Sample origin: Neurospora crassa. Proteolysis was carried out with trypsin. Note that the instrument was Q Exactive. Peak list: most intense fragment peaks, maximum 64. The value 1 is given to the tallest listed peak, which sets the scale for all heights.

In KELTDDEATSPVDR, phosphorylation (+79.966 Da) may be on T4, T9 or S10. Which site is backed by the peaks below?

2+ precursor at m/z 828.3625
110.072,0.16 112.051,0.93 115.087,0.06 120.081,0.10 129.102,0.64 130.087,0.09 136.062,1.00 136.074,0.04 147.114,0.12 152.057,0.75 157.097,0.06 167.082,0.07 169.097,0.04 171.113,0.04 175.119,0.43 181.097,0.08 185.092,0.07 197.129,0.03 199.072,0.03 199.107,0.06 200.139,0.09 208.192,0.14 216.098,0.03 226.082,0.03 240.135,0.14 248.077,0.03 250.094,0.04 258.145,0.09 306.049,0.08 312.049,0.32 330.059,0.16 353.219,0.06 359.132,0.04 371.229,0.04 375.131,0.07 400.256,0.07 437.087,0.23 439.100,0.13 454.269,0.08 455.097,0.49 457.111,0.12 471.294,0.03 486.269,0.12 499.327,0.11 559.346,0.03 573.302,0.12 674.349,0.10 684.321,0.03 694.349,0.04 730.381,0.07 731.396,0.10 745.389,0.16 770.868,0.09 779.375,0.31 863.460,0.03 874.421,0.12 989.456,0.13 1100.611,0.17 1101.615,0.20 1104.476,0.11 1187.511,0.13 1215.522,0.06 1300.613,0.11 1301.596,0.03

The site that agrees with y7 at 745.389, y8 at 874.421 and y9 at 989.456 is T4 and not T9. The ions y7 at 745.389, y8 at 874.421 and y9 at 989.456 fit T4 and not S10. The location is T4: KELT(ph)DDEATSPVDR.

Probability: 99%
Peaks accounted for: 175.119 y1; 240.135 b2-H2O; 258.145 b2; 353.219 b3-H2O; 371.229 b3; 454.269 b4-H3PO4; 486.269 y4; 573.302 y5; 674.349 y6; 684.321 b6-H3PO4; 745.389 y7; 779.375 prec-H3PO4²⁺; 874.421 y8; 989.456 y9; 1104.476 y10; 1187.511 y11-H3PO4; 1300.613 y12-H3PO4